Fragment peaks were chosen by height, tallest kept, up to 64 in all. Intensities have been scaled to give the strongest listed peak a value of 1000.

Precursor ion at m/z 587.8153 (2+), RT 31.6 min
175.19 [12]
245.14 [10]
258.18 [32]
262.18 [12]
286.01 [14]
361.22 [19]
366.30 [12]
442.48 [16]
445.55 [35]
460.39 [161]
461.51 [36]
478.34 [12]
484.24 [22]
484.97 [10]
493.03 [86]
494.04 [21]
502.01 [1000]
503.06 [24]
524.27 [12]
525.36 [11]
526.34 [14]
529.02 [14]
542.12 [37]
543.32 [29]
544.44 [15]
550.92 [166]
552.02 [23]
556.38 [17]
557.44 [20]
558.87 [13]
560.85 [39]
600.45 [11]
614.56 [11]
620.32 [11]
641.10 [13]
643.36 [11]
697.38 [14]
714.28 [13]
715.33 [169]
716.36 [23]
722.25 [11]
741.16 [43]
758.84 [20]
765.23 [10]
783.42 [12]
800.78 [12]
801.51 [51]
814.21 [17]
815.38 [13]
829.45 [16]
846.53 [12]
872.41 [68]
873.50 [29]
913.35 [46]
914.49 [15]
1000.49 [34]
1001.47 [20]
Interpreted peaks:
460.39  y4
445.55  y8++
502.01  y9++ +L
715.33  b6
913.35  b8 +VV
1000.49  b9 +S
557.44  y5-H2O
801.51  y7-NH3
872.41  y8-NH3
493.03  y9-H2O++
258.18  a2
461.51  y4 iso1
716.36  b6 iso1
873.50  y8-NH3 iso1
914.49  b8 iso1
1001.47  b9 iso1
Call: (cam)-DLASRDVVSR
Estimated probability: 80%
Other contenders: D(cam)LASRDVVSR (5%)
Same sequence; the site is what is uncertain.

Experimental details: Organism(s): Mus musculus. Sample details: material: heart ventricle lysate. Peptides were produced with trypsin as the protease. Acquisition: CID on LTQ Orbitrap Discovery. Expect fragment mass errors of up to 0.5 m/z.